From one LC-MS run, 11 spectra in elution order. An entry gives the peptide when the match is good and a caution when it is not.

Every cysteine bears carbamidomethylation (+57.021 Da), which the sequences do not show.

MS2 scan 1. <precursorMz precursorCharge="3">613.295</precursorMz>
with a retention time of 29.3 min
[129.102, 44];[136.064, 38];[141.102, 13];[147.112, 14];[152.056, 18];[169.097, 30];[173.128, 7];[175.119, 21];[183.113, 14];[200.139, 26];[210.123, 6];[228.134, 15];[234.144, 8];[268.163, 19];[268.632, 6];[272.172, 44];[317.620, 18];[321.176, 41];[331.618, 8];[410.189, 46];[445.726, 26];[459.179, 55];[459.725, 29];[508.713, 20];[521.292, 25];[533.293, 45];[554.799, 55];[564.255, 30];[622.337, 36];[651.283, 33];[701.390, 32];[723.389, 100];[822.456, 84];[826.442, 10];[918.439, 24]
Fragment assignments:
mz,ion
147.112,y(1)
234.144,y(2)
321.176,y(3)
521.292,y(5)
622.337,y(6)
723.389,y(7)
822.456,y(8)
331.618,b(5)^2+
459.179,b(8)^2+
508.713,b(9)^2+
129.102,y(1)-H2O
564.255,b(5)-H3PO4
651.283,b(6)-H3PO4
410.189,b(8)-H3PO4^2+
918.439,b(9)-H3PO4
459.725,b(9)-H3PO4^2+
141.102,internal PA-CO
169.097,internal PA
268.163,internal PAV
Assignment: KS(ph)DNHSPAVVTTTVSSK (likely); or KSDNHS(ph)PAVVTTTVSSK (unlikely)
The doubt is over which residue is modified.

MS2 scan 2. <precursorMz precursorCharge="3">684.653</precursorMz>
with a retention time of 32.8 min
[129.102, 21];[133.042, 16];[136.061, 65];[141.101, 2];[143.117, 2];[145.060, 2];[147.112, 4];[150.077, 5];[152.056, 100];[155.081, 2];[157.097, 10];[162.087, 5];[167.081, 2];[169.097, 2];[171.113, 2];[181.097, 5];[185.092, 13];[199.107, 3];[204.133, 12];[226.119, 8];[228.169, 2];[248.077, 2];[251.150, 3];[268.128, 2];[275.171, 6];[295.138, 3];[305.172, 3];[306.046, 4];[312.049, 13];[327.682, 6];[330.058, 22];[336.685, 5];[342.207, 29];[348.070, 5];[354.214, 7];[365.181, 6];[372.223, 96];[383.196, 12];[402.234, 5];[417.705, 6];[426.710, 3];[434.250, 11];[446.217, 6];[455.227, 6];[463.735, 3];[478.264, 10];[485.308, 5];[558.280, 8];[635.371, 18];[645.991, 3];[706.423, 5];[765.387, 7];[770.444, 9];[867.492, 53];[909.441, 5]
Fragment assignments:
mz,ion
147.112,y(1)
204.133,y(2)
275.171,y(3)
372.223,y(4)
485.308,y(5)
342.207,y(7)^2+
770.444,y(8)
867.492,y(9)
434.250,y(9)^2+
228.169,b(2)
402.234,b(4)
129.102,y(1)-H2O
354.214,y(4)-H2O
226.119,internal PAG
133.042,imm(C(cam))
Assignment: KVSSSS(ph)PQSGCPSPTIPAGK (possible); or KVSSS(ph)SPQSGCPSPTIPAGK (unlikely); or KVSSSSPQS(ph)GCPSPTIPAGK (unlikely)
The doubt is over which residue is modified.

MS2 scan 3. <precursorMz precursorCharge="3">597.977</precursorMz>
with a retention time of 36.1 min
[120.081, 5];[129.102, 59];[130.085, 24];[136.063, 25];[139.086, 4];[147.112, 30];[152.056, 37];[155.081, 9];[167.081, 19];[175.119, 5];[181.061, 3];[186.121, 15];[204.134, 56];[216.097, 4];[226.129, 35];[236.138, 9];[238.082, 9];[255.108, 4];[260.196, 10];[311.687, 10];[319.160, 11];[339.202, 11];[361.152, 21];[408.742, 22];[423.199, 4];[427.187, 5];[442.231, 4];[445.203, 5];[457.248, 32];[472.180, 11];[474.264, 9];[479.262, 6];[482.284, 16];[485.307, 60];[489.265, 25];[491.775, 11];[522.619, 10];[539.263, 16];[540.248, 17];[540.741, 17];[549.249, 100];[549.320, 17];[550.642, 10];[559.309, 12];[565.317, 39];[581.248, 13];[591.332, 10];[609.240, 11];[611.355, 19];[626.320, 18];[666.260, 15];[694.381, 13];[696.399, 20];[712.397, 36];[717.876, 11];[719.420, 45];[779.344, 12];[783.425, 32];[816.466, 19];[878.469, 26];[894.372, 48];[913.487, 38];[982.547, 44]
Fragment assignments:
mz,ion
147.112,y(1)
260.196,y(2)
485.307,y(4)
311.687,y(5)^2+
719.420,y(6)
816.466,y(7)
408.742,y(7)^2+
611.355,b(6)
712.397,b(7)
129.102,y(1)-H2O
130.085,y(1)-NH3
186.121,y(3)-NH3^2+
982.547,y(9)-H3PO4
491.775,y(9)-H3PO4^2+
783.425,y(15)-H3PO4^2+
694.381,b(7)-H2O
878.469,b(9)-H3PO4
717.876,b(14)-H3PO4^2+
565.317,parent-H3PO4^3+
339.202,internal PQL
Assignment: KPGLSQTPS(ph)PPHPQLK (confident)
Theoretical neutral mass: 1790.9080 Da | Intensity explained: 41% | Cleavages seen: 8 of 15

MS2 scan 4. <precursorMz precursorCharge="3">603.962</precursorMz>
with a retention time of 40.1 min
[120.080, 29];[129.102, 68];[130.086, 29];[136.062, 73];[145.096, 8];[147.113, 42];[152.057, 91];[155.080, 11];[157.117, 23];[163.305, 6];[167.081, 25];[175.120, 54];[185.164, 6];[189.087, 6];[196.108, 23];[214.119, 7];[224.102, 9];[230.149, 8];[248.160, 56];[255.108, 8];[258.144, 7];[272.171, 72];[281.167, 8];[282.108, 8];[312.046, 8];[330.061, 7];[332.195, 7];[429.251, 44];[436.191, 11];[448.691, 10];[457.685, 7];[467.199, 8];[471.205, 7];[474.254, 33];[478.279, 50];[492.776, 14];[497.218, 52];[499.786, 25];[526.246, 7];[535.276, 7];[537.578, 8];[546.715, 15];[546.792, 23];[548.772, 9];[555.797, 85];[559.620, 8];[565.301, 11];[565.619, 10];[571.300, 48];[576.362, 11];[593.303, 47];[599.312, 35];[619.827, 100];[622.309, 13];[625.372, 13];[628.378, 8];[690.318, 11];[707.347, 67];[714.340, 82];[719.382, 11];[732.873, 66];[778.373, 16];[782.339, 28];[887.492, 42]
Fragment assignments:
mz,ion
147.113,y(1)
248.160,y(2)
474.254,y(4)
548.772,y(9)^2+
565.619,y(14)^3+
599.312,b(5)
714.340,b(6)
129.102,y(1)-H2O
130.086,y(1)-NH3
230.149,y(2)-H2O
499.786,y(9)-H3PO4^2+
255.108,b(2)-NH3
619.827,b(11)-H3PO4^2+
732.873,b(13)-H3PO4^2+
571.300,parent-H3PO4^3+
Assignment: DRVLDDVSIRS(ph)PETK (likely); or DRVLDDVS(ph)IRSPETK (unlikely)
The doubt is over which residue is modified.

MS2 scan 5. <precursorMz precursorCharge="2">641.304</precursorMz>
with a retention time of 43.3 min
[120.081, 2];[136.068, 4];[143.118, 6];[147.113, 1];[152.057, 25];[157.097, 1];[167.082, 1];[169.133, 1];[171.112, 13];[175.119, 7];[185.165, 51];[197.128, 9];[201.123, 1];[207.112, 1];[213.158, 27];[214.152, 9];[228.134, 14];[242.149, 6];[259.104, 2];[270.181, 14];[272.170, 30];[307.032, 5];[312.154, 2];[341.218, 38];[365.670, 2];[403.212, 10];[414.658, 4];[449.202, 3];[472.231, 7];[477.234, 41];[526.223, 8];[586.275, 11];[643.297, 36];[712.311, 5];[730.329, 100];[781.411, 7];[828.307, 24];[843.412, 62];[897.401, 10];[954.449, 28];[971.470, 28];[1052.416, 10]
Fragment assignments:
mz,ion
175.119,y(1)
272.170,y(2)
403.212,y(3)
828.307,y(7)
414.658,y(7)^2+
213.158,b(2)
341.218,b(3)
472.231,y(4)-H3PO4
586.275,y(5)-H3PO4
643.297,y(6)-H3PO4
730.329,y(7)-H3PO4
365.670,y(7)-H3PO4^2+
843.412,y(8)-H3PO4
971.470,y(9)-H3PO4
1052.416,y(9)-NH3
526.223,y(9)-H2O^2+
781.411,b(8)-H3PO4
185.165,a(2)
201.123,internal IS
228.134,internal VQ
242.149,internal QI
259.104,internal SGN
Assignment: IVQISGNS(ph)MPR (confident)
Theoretical neutral mass: 1280.5948 Da | Intensity explained: 73% | Cleavages seen: 6 of 10

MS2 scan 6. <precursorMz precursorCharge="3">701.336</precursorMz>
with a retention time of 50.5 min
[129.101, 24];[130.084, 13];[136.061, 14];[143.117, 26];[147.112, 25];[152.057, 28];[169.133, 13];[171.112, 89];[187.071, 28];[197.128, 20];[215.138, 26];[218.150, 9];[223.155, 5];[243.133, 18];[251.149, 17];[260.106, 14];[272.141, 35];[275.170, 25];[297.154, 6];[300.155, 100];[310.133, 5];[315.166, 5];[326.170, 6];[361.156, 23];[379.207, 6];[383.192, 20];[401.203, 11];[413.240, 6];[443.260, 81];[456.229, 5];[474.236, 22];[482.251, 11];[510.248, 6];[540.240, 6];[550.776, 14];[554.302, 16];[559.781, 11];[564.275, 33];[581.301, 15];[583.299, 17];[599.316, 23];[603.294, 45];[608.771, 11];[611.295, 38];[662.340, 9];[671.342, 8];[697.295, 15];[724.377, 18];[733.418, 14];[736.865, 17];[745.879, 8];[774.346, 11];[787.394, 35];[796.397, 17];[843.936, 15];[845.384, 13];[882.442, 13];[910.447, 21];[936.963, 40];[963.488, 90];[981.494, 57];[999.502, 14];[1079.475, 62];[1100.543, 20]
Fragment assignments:
mz,ion
147.112,y(1)
218.150,y(2)
275.170,y(3)
443.260,y(5)
697.295,y(7)
1079.475,y(11)
540.240,y(11)^2+
608.771,y(12)^2+
845.384,y(16)^2+
171.112,b(2)
300.155,b(3)
413.240,b(4)
129.101,y(1)-H2O
130.084,y(1)-NH3
599.316,y(7)-H3PO4
981.494,y(11)-H3PO4
559.781,y(12)-H3PO4^2+
745.879,y(15)-H3PO4^2+
796.397,y(16)-H3PO4^2+
143.117,a(2)
169.133,internal PV-CO
187.071,internal GE
197.128,internal PV
215.138,internal LT
223.155,internal LH-CO
243.133,internal EL
251.149,internal LH
260.106,internal MQ
297.154,internal PAGA
361.156,internal TMQ
379.207,internal QLH
383.192,internal PVAD
401.203,internal GELT
474.236,internal LTMQ
510.248,internal MQLH
Assignment: LGELTMQLHPVADSS(ph)PAGAK (possible); or LGELTMQLHPVADS(ph)SPAGAK (possible)
The doubt is over which residue is modified.

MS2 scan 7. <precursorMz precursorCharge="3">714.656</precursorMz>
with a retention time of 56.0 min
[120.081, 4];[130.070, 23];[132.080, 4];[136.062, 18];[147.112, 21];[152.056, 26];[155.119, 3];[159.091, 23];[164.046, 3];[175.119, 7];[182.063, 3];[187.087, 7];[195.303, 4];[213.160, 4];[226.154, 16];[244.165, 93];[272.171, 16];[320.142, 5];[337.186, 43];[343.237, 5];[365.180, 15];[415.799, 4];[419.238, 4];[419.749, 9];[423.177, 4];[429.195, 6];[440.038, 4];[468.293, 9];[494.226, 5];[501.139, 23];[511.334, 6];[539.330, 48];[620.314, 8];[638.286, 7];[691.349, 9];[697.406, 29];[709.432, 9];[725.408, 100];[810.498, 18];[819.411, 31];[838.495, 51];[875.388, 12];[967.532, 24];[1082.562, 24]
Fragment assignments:
mz,ion
147.112,y(1)
244.165,y(2)
320.142,y(5)^2+
468.293,b(4)
539.330,b(5)
725.408,b(6)
838.495,b(7)
419.749,b(7)^2+
967.532,b(8)
1082.562,b(9)
226.154,y(2)-H2O
875.388,y(8)-H3PO4
511.334,a(5)
810.498,a(7)
159.091,imm(W)
Assignment: RPTLAWLEDSSSCS(ph)DIPK (possible); or RPTLAWLEDSSS(ph)CSDIPK (unlikely); or RPTLAWLEDSS(ph)SCSDIPK (unlikely); or RPTLAWLEDS(ph)SSCSDIPK (unlikely)
The doubt is over which residue is modified.

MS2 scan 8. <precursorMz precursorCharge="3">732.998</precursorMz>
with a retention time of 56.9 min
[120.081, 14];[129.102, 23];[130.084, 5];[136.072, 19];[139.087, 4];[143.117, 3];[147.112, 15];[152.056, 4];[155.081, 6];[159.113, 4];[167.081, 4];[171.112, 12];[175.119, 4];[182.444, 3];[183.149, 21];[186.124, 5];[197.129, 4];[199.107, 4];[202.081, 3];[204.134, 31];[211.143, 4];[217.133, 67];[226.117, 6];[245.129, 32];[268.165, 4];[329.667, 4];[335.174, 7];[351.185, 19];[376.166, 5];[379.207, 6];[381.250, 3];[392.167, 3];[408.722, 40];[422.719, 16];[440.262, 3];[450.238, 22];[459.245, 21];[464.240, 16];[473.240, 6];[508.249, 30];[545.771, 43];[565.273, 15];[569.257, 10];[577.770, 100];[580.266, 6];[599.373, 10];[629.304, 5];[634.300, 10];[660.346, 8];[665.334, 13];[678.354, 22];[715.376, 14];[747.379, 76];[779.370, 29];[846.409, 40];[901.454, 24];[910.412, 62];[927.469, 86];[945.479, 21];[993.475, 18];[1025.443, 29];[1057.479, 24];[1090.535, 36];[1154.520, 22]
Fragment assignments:
mz,ion
147.112,y(1)
204.134,y(2)
665.334,y(6)
779.370,y(7)
910.412,y(8)
1057.479,y(9)
1154.520,y(10)
577.770,y(10)^2+
171.112,b(2)
379.207,b(4)
508.249,b(5)
565.273,b(6)
678.354,b(7)
129.102,y(1)-H2O
130.084,y(1)-NH3
186.124,y(2)-H2O
715.376,y(7)-CH4SO
846.409,y(8)-CH4SO
993.475,y(9)-CH4SO
1090.535,y(10)-CH4SO
545.771,y(10)-CH4SO^2+
569.257,y(10)-NH3^2+
660.346,b(7)-H2O
747.379,b(8)-H3PO4
422.719,b(9)-H3PO4^2+
945.479,b(10)-H3PO4
1025.443,b(10)-H2O
473.240,b(10)-H3PO4^2+
143.117,a(2)
199.107,internal PT
202.081,internal NS
217.133,internal PF-CO
245.129,internal PF
376.166,internal PFM
120.081,imm(F)
Assignment: LGAHEGLS(ph)PTPFMNSNLM(ox)GK (probable)
Theoretical neutral mass: 2195.9745 Da | Intensity explained: 70% | Cleavages seen: 12 of 19

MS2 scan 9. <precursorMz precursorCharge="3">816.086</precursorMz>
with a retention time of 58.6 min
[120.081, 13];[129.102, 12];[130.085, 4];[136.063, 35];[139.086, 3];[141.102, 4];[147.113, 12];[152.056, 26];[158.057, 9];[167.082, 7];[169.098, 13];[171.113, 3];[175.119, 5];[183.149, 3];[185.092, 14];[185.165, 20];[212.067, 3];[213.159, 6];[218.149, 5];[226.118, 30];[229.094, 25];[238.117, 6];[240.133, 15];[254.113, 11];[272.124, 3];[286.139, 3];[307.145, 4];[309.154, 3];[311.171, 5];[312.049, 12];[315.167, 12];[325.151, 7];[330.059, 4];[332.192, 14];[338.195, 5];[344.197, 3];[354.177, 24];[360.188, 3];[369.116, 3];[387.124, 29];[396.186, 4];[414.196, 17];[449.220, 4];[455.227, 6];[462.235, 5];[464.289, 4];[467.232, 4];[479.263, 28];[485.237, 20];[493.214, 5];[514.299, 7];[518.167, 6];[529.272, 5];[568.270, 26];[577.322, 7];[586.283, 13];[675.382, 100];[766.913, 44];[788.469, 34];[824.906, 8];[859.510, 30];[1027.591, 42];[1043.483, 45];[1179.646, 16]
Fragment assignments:
mz,ion
147.113,y(1)
218.149,y(2)
332.192,y(3)
479.263,y(4)
240.133,y(4)^2+
675.382,y(6)
338.195,y(6)^2+
788.469,y(7)
859.510,y(8)
1027.591,y(10)
514.299,y(10)^2+
824.906,y(15)^2+
213.159,b(2)
129.102,y(1)-H2O
130.085,y(1)-NH3
315.167,y(3)-NH3
462.235,y(4)-NH3
185.165,a(2)
141.102,internal PA-CO
167.082,internal PS-H2O
169.098,internal PA
185.092,internal PS
226.118,internal PQ
254.113,internal PSS-H2O
272.124,internal PSS
344.197,internal PVF
354.177,internal PQQ
414.196,internal PSSAA
455.227,internal TPQQ
485.237,internal PSSAAA
529.272,internal PVFNA
120.081,imm(F)
Assignment: VLPSSAAATPQQTS(ph)PAALPVFNAK (likely); or VLPSSAAATPQQT(ph)SPAALPVFNAK (unlikely)
The doubt is over which residue is modified.

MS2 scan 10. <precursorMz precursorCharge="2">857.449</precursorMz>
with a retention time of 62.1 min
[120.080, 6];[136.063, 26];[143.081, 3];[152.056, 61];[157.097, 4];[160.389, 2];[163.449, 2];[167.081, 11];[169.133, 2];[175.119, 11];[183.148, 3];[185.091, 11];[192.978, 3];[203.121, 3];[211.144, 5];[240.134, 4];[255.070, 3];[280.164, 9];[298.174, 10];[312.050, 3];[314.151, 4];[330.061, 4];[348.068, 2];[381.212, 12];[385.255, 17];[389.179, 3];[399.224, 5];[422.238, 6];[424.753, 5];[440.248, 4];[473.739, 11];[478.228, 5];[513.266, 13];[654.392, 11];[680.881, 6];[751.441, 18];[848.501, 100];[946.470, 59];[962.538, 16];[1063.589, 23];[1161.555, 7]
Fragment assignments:
mz,ion
175.119,y(1)
385.255,y(3)
946.470,y(8)
473.739,y(8)^2+
1161.555,y(10)
143.081,b(2)
440.248,b(5)
962.538,b(10)
751.441,y(7)-H3PO4
848.501,y(8)-H3PO4
424.753,y(8)-H3PO4^2+
1063.589,y(10)-H3PO4
680.881,y(13)-H3PO4^2+
422.238,b(5)-H2O
157.097,internal PS-CO
167.081,internal PS-H2O
183.148,internal LP-CO
185.091,internal PS
211.144,internal LP
280.164,internal LPS-H2O
298.174,internal LPS
399.224,internal PSLT
513.266,internal PSLTN
Assignment: AALPSLTNPPSLS(ph)PIR (likely); or AALPSLTNPPS(ph)LSPIR (unlikely)
The doubt is over which residue is modified.

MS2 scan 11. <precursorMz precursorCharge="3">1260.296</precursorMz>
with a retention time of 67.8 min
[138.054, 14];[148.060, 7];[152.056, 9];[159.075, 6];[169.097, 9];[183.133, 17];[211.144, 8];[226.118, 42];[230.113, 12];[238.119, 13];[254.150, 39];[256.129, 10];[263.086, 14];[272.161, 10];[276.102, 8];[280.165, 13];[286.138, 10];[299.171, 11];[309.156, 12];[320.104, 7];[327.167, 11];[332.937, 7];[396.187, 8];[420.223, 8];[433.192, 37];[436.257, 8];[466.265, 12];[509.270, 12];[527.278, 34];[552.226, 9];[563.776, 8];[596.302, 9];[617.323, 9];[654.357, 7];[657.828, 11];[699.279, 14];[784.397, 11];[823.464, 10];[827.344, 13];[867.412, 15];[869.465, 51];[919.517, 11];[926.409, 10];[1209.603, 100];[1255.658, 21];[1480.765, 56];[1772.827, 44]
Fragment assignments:
mz,ion
148.060,y(1)
263.086,y(2)
320.104,y(3)
433.192,y(4)
1255.658,y(12)
1480.765,y(14)
272.161,b(3)
869.465,b(8)
527.278,b(10)^2+
1772.827,b(17)
254.150,b(3)-H2O
1209.603,b(12)-H3PO4
159.075,internal SA
169.097,internal AP
211.144,internal LP
226.118,internal PQ
230.113,internal SAA
238.119,internal PAS-H2O
256.129,internal PAS
286.138,internal LGD
299.171,internal QGI
327.167,internal SAAP
436.257,internal LPQP
466.265,internal PPTVA
Assignment: LSAAPCIRPSSS(ph)PPTVAPASASLPQPILSNQGILGDE (likely); or LSAAPCIRPSS(ph)SPPTVAPASASLPQPILSNQGILGDE (unlikely); or LSAAPCIRPS(ph)SSPPTVAPASASLPQPILSNQGILGDE (unlikely)
The doubt is over which residue is modified.

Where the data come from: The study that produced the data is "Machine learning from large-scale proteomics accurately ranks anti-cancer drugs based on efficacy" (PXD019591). The origin of the sample is Homo sapiens. Urea lysis, trypsin digestion, Oasis HLB desalting, TiO2 phosphopeptide enrichment; LC-MS/MS on Dionex UltiMate 3000 with Q Exactive Plus, 60 min gradient, data-dependent HCD acquisition. Recorded for this sample: material: cancer cell line. The peptides result from digestion with trypsin. These spectra were measured on Q Exactive Plus.